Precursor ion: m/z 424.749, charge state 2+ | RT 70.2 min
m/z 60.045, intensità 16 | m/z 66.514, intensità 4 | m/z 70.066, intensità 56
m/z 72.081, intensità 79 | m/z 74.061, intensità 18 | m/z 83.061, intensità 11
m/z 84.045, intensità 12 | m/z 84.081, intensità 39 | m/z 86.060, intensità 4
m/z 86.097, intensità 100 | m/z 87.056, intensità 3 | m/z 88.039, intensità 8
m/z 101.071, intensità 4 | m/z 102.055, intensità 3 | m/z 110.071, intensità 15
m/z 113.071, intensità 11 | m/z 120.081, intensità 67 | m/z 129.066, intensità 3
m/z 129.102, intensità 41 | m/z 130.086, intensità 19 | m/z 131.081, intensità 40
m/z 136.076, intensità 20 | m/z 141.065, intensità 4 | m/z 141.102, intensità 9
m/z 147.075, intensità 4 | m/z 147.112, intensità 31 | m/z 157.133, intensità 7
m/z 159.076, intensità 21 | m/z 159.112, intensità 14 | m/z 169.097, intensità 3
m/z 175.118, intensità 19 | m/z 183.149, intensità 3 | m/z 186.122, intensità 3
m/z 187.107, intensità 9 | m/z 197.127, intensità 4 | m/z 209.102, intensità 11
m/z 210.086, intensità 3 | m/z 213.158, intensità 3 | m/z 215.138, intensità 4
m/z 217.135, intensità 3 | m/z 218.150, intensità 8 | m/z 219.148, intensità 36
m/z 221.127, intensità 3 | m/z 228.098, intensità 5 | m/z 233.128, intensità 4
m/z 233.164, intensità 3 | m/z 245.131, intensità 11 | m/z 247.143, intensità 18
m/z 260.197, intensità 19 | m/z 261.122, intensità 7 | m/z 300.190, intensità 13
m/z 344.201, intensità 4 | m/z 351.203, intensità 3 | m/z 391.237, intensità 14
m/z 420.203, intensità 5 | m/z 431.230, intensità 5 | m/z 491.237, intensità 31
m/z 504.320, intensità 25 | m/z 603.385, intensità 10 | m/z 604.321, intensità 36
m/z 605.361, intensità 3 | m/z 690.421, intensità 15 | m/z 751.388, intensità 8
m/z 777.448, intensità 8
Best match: ASSVIMLK (almost certain, 99%)
PTMs: none; Explained intensity: 50%; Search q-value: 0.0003; Order taken from the database: none
What each peak is: 86.097 is Imm-L/I | 72.081 is Imm-V | 129.102 is y1-H2O | 131.081 is a2 | 84.081 is Imm-K-NH3 | 147.112 is y1 | 504.320 is y4 | 159.076 is b2 | 260.197 is y2 | 130.086 is y1-NH3 | 60.045 is Imm-S | 690.421 is y6 | 391.237 is y3 | 300.190 is int. SVI | 603.385 is y5 | 777.448 is y7 | 228.098 is b3-H2O | 431.230 is int. SVIM | 141.065 is b2-H2O | 344.201 is int. VIM

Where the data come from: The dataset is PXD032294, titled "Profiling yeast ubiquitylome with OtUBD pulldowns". The sample was taken from Saccharomyces cerevisiae. Sample conditions: material: whole cell lysate, affinity pulldown eluate; medium: YPD; time: mid-exponential phase. Proteins were subjected to digestion with trypsin. Source instrument: Q Exactive.